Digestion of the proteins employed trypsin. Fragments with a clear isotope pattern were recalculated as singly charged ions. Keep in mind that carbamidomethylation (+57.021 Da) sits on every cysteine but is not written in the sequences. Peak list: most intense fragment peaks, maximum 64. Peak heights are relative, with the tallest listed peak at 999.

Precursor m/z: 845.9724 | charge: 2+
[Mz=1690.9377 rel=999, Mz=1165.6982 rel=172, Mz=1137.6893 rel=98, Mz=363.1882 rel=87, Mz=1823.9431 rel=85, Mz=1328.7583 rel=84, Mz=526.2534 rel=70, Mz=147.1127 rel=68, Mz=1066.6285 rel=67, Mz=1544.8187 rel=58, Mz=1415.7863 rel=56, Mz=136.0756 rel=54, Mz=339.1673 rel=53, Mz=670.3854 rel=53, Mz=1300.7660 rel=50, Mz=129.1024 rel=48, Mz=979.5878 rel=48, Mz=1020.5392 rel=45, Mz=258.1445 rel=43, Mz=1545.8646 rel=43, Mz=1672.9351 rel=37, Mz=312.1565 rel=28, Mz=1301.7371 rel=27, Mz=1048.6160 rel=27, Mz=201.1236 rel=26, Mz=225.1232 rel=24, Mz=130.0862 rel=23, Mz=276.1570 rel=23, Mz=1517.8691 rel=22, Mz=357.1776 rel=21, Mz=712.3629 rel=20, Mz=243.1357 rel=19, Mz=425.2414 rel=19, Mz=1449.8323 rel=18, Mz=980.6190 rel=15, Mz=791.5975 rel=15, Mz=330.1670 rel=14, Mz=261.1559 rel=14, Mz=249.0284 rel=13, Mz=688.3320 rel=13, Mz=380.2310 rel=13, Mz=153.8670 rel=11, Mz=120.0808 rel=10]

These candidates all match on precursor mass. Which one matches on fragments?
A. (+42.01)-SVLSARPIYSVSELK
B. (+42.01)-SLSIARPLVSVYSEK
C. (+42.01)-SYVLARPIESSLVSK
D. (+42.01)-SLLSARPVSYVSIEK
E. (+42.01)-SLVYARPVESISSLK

B - (+42.01)-SLSIARPLVSVYSEK. Ion types: b and y; matched: 2 for A, 14 for B, 2 for C, 6 for D and 3 for E.

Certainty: 0.99
Annotation: 129.10 is y1-H2O, 130.09 is y1-NH3, 136.08 is Y immonium, 147.11 is y1, 225.12 is b2-H2O, 243.14 is b2, 258.14 is y2-H2O, 276.16 is y2, 312.16 is b3-H2O, 330.17 is b3, 363.19 is y3, 425.24 is b4-H2O, 526.25 is y4, 670.39 is b6, 712.36 is y6, 979.59 is b9, 1048.62 is b10-H2O, 1066.63 is b10, 1165.70 is b11, 1300.77 is a12, 1328.76 is b12, 1415.79 is b13, 1544.82 is b14, 1690.94 is prec